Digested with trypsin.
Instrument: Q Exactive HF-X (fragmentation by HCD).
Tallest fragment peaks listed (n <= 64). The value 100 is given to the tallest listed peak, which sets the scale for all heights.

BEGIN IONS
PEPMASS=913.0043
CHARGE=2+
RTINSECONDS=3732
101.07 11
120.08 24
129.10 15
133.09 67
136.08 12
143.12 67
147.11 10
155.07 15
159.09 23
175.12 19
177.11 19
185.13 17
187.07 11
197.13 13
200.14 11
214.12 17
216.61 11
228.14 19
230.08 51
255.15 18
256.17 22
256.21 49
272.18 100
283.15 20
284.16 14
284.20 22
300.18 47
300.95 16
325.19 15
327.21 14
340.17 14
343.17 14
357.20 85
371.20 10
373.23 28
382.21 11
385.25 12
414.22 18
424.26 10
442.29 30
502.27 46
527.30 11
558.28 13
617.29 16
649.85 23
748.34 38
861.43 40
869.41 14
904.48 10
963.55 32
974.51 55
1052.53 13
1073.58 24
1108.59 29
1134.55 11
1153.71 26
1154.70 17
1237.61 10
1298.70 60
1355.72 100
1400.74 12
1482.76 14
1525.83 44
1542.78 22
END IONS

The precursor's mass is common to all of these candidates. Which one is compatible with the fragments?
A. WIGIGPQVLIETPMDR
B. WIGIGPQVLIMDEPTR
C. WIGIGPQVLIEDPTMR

B, sequence WIGIGPQVLIMDEPTR.

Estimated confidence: 0.99
Peak identities: a2 (272.18), y12 (1355.72), b3 (357.20), y11 (1298.70), y8 (974.51), b2 (300.18), y4 (502.27), y14 (1525.83), y7 (861.43), y6 (748.34), y3 (373.23), y9 (1073.58), y11++ (649.85), imm. W (159.09), internal IGI (284.20), internal GPQ (283.15), internal QV (228.14), y1 (175.12), y5 (617.29), internal PQV (325.19), b5 (527.30), internal GPQV (382.21), imm. Q (101.07), precursor-NH3++ (904.48)